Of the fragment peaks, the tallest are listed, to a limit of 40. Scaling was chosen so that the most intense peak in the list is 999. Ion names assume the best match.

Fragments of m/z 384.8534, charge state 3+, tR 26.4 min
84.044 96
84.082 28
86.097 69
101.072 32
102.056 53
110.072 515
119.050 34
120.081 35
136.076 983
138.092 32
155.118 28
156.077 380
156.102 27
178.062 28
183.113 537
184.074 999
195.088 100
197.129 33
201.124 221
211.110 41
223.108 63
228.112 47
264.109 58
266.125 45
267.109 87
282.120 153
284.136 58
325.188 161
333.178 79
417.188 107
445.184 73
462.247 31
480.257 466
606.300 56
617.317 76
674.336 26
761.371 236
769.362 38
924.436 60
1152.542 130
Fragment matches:
y1+ +H: 156.08
y2+ +Q: 284.14
y4+ +PV: 480.26
y5+ +H: 617.32
y6+ +G: 674.34
y7+ +S: 761.37
y8+ +Y: 924.44
y2-H2O+: 266.13
y2-NH3+: 267.11
y4-H2O+: 462.25
b2-H2O+: 211.11
a1+: 102.06
a2+: 201.12
parent+: 1152.54
int. GH: 195.09
int. PV: 197.13
int. SGH-H2O: 264.11
int. SGH: 282.12
int. PVQ: 325.19
int. YSGH: 445.18
imm. E-H2O: 84.04
imm. Q: 101.07
imm. H: 110.07
imm. Y: 136.08
Leading candidate: EVYSGHPVQH
Estimated confidence: firm, 99%
Close rivals: none in contention
Mods: none | Precursor error: +2.1 ppm | Intensity explained: 65% | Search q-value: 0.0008 | Order not fixed by the main ion series: E1-V2, P7-V8

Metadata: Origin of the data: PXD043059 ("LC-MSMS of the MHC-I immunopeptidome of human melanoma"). The sample was sourced from Homo sapiens. The analysis was done without digesting the sample with a protease. Run on orbitrap.